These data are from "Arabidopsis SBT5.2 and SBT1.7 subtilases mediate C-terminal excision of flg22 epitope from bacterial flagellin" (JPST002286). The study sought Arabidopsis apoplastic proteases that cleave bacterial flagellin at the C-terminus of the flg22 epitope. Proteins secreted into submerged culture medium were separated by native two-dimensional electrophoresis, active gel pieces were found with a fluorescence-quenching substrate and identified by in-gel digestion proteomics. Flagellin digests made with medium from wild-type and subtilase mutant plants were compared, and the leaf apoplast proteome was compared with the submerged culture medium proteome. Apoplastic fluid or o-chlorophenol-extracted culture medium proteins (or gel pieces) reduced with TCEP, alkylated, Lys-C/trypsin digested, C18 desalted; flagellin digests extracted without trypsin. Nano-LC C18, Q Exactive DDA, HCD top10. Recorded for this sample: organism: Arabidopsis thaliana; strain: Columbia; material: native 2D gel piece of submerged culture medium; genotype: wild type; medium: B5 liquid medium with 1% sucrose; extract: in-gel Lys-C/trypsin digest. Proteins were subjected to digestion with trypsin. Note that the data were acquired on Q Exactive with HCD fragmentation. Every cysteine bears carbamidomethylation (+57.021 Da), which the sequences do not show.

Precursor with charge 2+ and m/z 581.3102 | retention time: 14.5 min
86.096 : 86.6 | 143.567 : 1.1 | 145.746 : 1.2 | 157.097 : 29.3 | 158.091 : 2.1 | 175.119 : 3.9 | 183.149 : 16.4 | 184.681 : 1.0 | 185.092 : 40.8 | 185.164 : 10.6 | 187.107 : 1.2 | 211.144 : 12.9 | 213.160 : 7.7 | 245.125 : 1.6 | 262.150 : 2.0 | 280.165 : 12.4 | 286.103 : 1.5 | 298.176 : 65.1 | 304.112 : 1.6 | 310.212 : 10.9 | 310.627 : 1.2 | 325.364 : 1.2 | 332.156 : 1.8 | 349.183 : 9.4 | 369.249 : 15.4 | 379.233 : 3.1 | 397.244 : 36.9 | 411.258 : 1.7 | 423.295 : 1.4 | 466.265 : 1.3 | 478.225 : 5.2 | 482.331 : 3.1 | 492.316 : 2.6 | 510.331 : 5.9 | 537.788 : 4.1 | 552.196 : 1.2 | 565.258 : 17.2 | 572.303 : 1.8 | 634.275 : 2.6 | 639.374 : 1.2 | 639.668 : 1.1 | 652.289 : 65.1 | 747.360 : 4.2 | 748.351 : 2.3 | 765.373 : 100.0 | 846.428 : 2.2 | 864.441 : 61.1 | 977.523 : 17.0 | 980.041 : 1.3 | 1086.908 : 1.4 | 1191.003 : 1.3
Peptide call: SPIVISSESSR - confident
Intensity explained: 97%
Bond coverage: 10 of 10
Measured neutral mass: 1160.606 Da
Stretches of unproven order: none
Interpreted peaks: 86.096 = Imm-L/I, 157.097 = a2, 158.091 = y1-NH3, 175.119 = y1, 183.149 = internal-PI-CO, 185.092 = b2, 185.164 = internal-IV-CO, 211.144 = internal-PI, 213.160 = internal-IV, 245.125 = y2-NH3, 262.150 = y2, 280.165 = b3-H2O, 286.103 = internal-SSE-H2O, 298.176 = b3, 304.112 = internal-SSE, 310.212 = internal-PIV, 332.156 = y3-NH3, 349.183 = y3, 369.249 = a4, 379.233 = b4-H2O, 397.244 = b4, 423.295 = internal-PIVI, 478.225 = y4, 482.331 = a5, 492.316 = b5-H2O, 510.331 = b5, 537.788 = y10 2+, 565.258 = y5, 572.303 = prec-H2O 2+, 634.275 = y6-H2O, 652.289 = y6, 747.360 = y7-H2O, 748.351 = y7-NH3, 765.373 = y7, 846.428 = y8-H2O, 864.441 = y8, 977.523 = y9